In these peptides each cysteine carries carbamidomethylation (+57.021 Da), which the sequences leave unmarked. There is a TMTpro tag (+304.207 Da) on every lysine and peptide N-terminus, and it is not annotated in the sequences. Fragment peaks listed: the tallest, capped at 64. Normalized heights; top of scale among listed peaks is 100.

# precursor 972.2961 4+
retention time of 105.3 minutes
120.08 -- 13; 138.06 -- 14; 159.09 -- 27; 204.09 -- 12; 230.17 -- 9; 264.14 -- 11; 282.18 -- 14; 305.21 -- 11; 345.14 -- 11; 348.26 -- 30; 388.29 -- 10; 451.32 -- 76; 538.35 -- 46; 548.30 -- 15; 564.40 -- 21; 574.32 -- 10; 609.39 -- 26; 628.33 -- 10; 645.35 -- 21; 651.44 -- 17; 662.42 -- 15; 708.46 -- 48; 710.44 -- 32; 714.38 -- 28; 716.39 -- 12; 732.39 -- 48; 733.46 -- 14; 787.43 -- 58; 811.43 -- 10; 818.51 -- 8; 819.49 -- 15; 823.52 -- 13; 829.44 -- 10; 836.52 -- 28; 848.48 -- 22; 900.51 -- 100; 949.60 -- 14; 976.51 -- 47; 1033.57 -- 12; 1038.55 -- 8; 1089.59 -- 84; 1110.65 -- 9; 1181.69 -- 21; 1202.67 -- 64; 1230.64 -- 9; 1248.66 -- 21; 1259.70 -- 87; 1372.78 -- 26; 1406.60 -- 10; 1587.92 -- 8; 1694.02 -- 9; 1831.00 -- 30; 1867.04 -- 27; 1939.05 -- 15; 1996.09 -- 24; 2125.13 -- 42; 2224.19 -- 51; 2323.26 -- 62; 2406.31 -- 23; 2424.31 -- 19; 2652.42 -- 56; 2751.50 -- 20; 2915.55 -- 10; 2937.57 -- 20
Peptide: MLLADQGQSWKEEVVTIDVWLQGSLK
Reliability: firm
PTMs: only the fixed ones
Formula: C158[13C]21H288N36[15N]6O50S
Mass error: +0.5 ppm
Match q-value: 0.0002
Neutral mass: 3885.155 Da
Order taken from the database: M1-L3, Q6-G7, Q8-S9, W10-K11, I17-D18
Marked peaks: 451.32 -> y1, 564.40 -> y2, 651.44 -> y3, 708.46 -> y4, 836.52 -> y5, 949.60 -> y6, 662.42 -> b3, 733.46 -> b4, 848.48 -> b5, 1033.57 -> b7, 1248.66 -> b9, 1867.04 -> b11, 1996.09 -> b12, 2125.13 -> b13, 2224.19 -> b14, 2323.26 -> b15, 2424.31 -> b16, 2652.42 -> b18, 2751.50 -> b19, 2937.57 -> b20, 818.51 -> y5-H2O, 819.49 -> y5-NH3, 1230.64 -> b9-H2O, 2406.31 -> b16-H2O, 159.09 -> Imm-W, 305.21 -> intact tag

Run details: The sample was sourced from Rattus norvegicus. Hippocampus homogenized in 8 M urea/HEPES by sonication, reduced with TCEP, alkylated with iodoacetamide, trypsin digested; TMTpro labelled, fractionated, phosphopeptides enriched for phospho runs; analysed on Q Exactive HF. The sample: material: hippocampus; time: aged (70 weeks old at start); tmt mix: ethanol gavage and water gavage rats; fraction: 14. Digest: trypsin. Instrument of acquisition: Q Exactive HF.